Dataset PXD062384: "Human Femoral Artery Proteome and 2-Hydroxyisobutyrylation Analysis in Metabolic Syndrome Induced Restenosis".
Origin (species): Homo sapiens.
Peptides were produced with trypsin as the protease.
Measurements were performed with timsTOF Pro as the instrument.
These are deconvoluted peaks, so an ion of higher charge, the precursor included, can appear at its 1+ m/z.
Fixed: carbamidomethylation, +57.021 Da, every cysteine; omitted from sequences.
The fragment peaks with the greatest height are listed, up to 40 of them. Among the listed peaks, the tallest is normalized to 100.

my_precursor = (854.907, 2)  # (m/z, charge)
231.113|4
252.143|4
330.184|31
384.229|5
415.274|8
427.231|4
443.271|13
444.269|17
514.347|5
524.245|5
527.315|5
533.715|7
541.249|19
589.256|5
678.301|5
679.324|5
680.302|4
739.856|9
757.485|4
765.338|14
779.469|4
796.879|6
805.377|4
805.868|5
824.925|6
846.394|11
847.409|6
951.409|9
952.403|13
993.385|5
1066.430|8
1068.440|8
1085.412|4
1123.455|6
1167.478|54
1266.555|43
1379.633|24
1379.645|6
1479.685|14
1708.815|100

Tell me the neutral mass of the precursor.
M = (m/z − 1.00728) × 2 = 1707.799 Da.

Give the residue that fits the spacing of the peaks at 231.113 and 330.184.
The separation is 99.071, consistent with valine (V) at residue mass 99.068.

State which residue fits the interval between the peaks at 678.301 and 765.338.
The gap equals 87.037 and corresponds to serine (S), which has a residue mass of 87.032.

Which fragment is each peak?
* 541.249 = y4
* 678.301 = y5 +H
* 765.338 = y6 +S
* 951.409 = y8 +GE
* 1066.430 = y9 +D
* 533.715 = y9++
* 1167.478 = y10 +T
* 1266.555 = y11 +V
* 1379.633 = y12 +I
* 739.856 = y13++ +V
* 805.377 = y14++ +M
* 231.113 = b2 +VM
* 330.184 = b3 +V
* 443.271 = b4 +I
* 415.274 = a4
* 846.394 = prec-NH3++
* 1708.815 = prec

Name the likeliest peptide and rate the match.
#1 VMVIVTDGESHDNHR - 0.99

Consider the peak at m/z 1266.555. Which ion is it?
At m/z 1266.555 the ion is y11, which denotes the last 11 residues (VTDGESHDNHR), charge 1+.

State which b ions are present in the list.
b2, b3 and b4.